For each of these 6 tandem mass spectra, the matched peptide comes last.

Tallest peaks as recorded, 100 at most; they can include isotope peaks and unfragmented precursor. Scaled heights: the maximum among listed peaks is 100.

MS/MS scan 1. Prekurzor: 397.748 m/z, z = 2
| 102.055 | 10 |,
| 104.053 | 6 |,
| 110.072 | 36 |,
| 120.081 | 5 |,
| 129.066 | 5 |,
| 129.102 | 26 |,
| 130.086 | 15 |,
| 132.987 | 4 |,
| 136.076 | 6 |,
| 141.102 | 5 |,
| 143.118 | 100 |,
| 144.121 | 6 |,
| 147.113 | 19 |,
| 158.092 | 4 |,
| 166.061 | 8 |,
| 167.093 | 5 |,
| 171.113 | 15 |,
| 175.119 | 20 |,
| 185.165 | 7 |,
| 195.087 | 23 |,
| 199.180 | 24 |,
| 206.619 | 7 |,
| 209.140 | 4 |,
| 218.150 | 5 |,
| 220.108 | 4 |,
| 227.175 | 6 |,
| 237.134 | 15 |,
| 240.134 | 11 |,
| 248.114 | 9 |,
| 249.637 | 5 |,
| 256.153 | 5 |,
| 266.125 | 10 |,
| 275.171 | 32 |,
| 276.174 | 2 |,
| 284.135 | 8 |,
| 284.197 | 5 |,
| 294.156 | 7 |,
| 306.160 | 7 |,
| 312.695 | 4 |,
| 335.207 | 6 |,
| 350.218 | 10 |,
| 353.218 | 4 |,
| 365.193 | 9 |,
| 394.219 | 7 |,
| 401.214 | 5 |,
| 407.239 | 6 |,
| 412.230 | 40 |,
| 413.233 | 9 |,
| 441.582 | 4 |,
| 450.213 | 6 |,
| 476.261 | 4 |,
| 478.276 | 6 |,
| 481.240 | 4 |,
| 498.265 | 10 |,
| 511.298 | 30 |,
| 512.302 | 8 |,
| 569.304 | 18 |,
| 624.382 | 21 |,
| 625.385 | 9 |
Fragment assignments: 110.072 is imm H, 129.066 is internal GA, 129.102 is y1-H2O, 130.086 is y1-NH3, 143.118 is a2, 144.121 is a2 iso1, 147.113 is y1, 167.093 is internal HG-CO, 171.113 is b2, 195.087 is internal HG, 199.180 is internal LI-CO, 206.619 is y4 2+, 209.140 is internal VH-CO, 218.150 is y2, 227.175 is internal LI, 237.134 is internal VH, 256.153 is y5 2+, 266.125 is internal HGA, 275.171 is y3, 276.174 is y3 iso1, 284.197 is b3, 294.156 is internal VHG, 312.695 is y6 2+, 350.218 is internal IVH, 365.193 is internal VHGA, 394.219 is y4-H2O, 407.239 is internal IVHG, 412.230 is y4, 413.233 is y4 iso1, 511.298 is y5, 512.302 is y5 iso1, 624.382 is y6, 625.385 is y6 iso1
Proposed peptide: GLIVHGAK
Certainty: 99%
Backbone bonds with an ion: 6 of 7
Protein match: Ethylmalonyl-CoA decarboxylase (Echdc1, Q6AYG5)
Taxon: Rattus norvegicus
Order not fixed by the main ion series: G1-L2

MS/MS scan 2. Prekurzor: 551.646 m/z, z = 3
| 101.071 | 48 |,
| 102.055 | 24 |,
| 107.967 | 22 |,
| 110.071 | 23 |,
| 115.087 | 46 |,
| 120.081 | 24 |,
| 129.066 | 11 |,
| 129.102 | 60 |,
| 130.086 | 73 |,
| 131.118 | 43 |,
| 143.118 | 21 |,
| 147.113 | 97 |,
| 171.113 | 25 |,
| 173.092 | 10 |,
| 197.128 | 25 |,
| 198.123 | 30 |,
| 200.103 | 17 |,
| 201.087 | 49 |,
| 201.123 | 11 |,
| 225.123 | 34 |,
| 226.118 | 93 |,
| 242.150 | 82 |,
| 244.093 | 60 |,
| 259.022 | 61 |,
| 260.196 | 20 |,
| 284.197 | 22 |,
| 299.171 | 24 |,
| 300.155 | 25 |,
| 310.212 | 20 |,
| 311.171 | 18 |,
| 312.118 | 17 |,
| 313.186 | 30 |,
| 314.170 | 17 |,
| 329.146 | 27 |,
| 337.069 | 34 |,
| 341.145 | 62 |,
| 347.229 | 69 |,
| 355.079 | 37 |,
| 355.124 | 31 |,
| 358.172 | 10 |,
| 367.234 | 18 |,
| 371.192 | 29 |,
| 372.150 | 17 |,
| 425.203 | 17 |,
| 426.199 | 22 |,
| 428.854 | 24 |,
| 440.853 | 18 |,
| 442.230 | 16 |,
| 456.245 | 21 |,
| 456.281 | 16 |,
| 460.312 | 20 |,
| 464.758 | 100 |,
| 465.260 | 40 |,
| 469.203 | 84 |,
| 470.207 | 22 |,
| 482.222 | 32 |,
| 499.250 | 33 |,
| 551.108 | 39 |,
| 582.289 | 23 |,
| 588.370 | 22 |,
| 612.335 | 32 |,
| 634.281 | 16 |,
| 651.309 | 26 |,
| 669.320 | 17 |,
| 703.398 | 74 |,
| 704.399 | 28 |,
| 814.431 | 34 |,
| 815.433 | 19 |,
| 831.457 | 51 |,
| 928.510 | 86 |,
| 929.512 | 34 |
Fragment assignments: 101.071 is imm Q, 102.055 is imm E, 129.102 is y1-H2O, 130.086 is y1-NH3, 147.113 is y1, 225.123 is b2-NH3, 242.150 is b2, 260.196 is y2, 284.197 is internal LGI, 300.155 is internal ELG, 313.186 is b3, 314.170 is internal AEL, 329.146 is internal QAE, 341.145 is internal PQD, 347.229 is y3, 371.192 is internal AELG, 372.150 is internal QDQ, 425.203 is b4-NH3, 442.230 is b4, 456.245 is y8-NH3 2+, 460.312 is y4, 464.758 is y8 2+, 465.260 is y8 2+ iso1, 469.203 is internal PQDQ, 470.207 is internal PQDQ iso1, 582.289 is internal PQDQI, 588.370 is y5, 612.335 is b6, 669.320 is internal PQDQIS, 703.398 is y6, 704.399 is y6 iso1, 814.431 is y7-NH3, 815.433 is y7-NH3 iso1, 831.457 is y7, 928.510 is y8, 929.512 is y8 iso1
Proposed peptide: LQAELGIPQDQISIK
Certainty: 99%
Backbone bonds with an ion: 12 of 14
Order not fixed by the main ion series: L1-Q2, L5-G6

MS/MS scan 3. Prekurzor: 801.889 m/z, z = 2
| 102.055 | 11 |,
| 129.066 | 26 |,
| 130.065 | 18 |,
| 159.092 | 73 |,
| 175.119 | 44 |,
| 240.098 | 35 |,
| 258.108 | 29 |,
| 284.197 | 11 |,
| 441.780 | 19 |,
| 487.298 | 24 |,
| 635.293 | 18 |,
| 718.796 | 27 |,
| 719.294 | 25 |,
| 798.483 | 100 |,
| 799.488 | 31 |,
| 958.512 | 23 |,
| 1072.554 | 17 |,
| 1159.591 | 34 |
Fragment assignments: 102.055 is a1, 159.092 is imm W, 175.119 is y1, 240.098 is b2-H2O, 258.108 is b2, 487.298 is y4, 798.483 is y7, 799.488 is y7 iso1, 958.512 is y8, 1072.554 is y9, 1159.591 is y10
Proposed peptide: EQWSNC[Carbamidomethyl]PTIAQIR
Certainty: 99%
Backbone bonds with an ion: 7 of 12
Order not fixed by the main ion series: E1-Q2, P7-I9, A10-I12

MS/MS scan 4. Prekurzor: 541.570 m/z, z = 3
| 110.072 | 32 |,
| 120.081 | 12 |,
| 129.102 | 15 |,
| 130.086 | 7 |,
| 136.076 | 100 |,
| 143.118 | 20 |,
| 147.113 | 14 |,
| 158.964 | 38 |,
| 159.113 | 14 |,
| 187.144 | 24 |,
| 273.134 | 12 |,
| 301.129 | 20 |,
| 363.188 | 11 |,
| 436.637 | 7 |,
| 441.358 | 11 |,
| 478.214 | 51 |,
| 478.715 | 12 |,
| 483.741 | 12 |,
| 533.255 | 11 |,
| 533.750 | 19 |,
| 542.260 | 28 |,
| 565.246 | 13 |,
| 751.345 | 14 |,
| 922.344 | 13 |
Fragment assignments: 110.072 is imm H, 129.102 is y1-H2O, 130.086 is y1-NH3, 136.076 is imm Y, 147.113 is y1, 273.134 is a2, 301.129 is b2, 363.188 is y3, 478.214 is y4, 565.246 is y5, 751.345 is y7
Proposed peptide: HYGYTSYSVSDSEK
Certainty: 90%
Backbone bonds with an ion: 6 of 13
Protein match: Cathepsin B (Ctsb, P00787)
Taxon: Rattus norvegicus
Order not fixed by the main ion series: H1-Y2, G3-Y7, S8-V9, S12-E13

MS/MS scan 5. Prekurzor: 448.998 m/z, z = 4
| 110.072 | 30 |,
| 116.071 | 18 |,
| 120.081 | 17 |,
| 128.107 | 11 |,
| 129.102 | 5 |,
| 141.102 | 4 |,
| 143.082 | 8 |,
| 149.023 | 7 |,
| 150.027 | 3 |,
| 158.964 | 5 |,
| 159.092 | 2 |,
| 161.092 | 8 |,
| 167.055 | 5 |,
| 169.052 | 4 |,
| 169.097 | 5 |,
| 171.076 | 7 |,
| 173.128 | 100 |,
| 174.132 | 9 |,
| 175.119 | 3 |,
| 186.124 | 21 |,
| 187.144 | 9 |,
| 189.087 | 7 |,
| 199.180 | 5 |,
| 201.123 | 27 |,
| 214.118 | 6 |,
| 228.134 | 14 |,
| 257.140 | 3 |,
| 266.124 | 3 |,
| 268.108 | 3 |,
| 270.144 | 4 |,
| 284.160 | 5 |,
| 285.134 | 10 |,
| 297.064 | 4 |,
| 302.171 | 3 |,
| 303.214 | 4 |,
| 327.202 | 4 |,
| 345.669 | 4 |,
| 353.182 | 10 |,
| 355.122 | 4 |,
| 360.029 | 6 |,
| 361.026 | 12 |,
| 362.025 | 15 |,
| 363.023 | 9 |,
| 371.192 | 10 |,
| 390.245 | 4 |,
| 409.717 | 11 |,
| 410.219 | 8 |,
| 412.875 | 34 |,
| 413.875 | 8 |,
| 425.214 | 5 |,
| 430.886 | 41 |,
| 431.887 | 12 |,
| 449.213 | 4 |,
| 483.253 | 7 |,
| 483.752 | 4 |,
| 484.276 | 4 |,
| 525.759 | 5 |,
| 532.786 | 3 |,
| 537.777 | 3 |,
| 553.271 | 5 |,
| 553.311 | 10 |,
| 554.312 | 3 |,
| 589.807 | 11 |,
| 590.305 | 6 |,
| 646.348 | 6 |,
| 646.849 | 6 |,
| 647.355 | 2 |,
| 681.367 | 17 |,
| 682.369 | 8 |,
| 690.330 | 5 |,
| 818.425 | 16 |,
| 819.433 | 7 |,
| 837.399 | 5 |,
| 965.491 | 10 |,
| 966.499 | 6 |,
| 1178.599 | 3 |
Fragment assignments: 110.072 is imm H, 120.081 is imm F, 129.102 is y1-H2O, 161.092 is internal ST-CO, 171.076 is internal ST-H2O, 173.128 is a2, 174.132 is a2 iso1, 186.124 is internal NV-CO, 189.087 is internal ST, 201.123 is b2, 214.118 is internal NV, 228.134 is internal IN, 257.140 is internal FH-CO, 266.124 is internal HQ, 270.144 is b3-H2O, 284.160 is internal IST-H2O, 285.134 is internal FH, 302.171 is internal IST, 303.214 is y2, 327.202 is internal INV, 371.192 is b4-H2O, 390.245 is y3, 409.717 is y6 2+, 410.219 is y6 2+ iso1, 483.253 is y7 2+, 483.752 is y7 2+ iso1, 484.276 is b5-H2O, 532.786 is y8 2+, 553.311 is y4, 554.312 is y4 iso1, 589.807 is y9 2+, 590.305 is y9 2+ iso1, 646.348 is y10 2+, 646.849 is y10 2+ iso1, 647.355 is y10 2+ iso2, 681.367 is y5, 682.369 is y5 iso1, 818.425 is y6, 819.433 is y6 iso1, 965.491 is y7, 966.499 is y7 iso1, 1178.599 is y9
Proposed peptide: SISTIINVFHQYSRK
Certainty: 99%
Backbone bonds with an ion: 10 of 14
Protein match: Protein S100-A9 (S100a9, P50116)
Taxon: Rattus norvegicus
Order not fixed by the main ion series: S1-I2, S3-I5, R14-K15

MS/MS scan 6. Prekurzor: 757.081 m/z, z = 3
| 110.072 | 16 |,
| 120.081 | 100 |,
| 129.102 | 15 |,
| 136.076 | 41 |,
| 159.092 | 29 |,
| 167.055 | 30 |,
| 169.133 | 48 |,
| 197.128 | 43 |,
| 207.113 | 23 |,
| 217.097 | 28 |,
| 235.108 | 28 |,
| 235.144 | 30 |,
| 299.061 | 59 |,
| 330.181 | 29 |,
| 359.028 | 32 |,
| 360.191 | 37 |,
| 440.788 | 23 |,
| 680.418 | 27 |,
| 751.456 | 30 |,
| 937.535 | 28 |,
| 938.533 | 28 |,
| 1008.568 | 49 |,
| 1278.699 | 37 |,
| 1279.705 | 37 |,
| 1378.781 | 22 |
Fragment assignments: 110.072 is imm H, 120.081 is imm F, 136.076 is imm Y, 159.092 is imm W, 169.133 is internal PV-CO, 197.128 is internal PV, 207.113 is a2, 217.097 is b2-H2O, 235.108 is b2, 330.181 is b3-H2O, 360.191 is internal PVY, 680.418 is y6, 751.456 is y7, 937.535 is y8, 938.533 is y8 iso1, 1008.568 is y9, 1278.699 is y12, 1279.705 is y12 iso1
Proposed peptide: FSIANPVYVGNVAWAHILAAR
Certainty: 90%
Backbone bonds with an ion: 6 of 20
Order not fixed by the main ion series: F1-S2, I3-V9, G10-V12, H16-R21

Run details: The sample was prepared from Rattus norvegicus. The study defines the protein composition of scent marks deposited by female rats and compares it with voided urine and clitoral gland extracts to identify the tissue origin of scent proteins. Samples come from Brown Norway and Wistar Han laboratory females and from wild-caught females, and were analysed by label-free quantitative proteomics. Protease for the digest: trypsin.